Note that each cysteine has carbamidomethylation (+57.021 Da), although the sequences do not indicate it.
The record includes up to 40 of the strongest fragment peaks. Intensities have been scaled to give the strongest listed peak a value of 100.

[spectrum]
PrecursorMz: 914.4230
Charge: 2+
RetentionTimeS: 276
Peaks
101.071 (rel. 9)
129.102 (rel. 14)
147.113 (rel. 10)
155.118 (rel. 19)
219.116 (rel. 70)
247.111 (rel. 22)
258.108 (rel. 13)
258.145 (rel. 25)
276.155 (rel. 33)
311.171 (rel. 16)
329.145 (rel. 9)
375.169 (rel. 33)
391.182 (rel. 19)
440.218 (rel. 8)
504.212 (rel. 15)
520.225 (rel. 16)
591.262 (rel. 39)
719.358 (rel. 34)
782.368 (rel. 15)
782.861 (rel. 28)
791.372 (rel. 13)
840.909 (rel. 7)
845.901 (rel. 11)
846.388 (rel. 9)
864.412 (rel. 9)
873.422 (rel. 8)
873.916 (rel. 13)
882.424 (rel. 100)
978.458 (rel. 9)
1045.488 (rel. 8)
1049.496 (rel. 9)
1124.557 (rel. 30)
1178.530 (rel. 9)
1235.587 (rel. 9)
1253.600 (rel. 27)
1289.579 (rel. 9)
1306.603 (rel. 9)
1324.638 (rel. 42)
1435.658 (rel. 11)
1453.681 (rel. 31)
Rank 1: M[+15.9949]VQEAEK[+114.0429]YKAEDEK
Probability: 99%
Elemental formula: C76H122N20O30S | Precursor mass error: -2.3 ppm | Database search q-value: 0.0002 | Source protein: Heat shock cognate 71 kDa protein (Hspa8, P63017) | Position in protein: 518-531 | Protein's organism: Mus musculus | Precursor neutral mass: 1826.831 Da | Residues the ladder does not order: none
Matched peaks: 882.42 y7; 219.12 a2; 1324.64 y10; 591.26 y5; 719.36 y6; 276.16 y2; 375.17 b3; 1453.68 y11; 1124.56 y8; 782.86 y12-17^2+; 1253.60 y9; 258.15 y2-18; 247.11 b2; 391.18 y3; 311.17 b3-64; 520.23 y4; 504.21 b4; 782.37 y12-18^2+; 129.10 y1-18; 258.11 internal QE; 791.37 y12^2+; 1435.66 y11-18; 147.11 y1; 864.41 y7-18; 1235.59 y9-18; 101.07 imm Q; 329.15 internal QEA; 1045.49 b8-64; 840.91 y13^2+

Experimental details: The analysed material came from Mus musculus. Sample details: material: liver tissue; health: hepatocellular carcinoma. The proteins underwent trypsin digestion. The peptide ions were fragmented by HCD; the mass spectrometer was Orbitrap Fusion.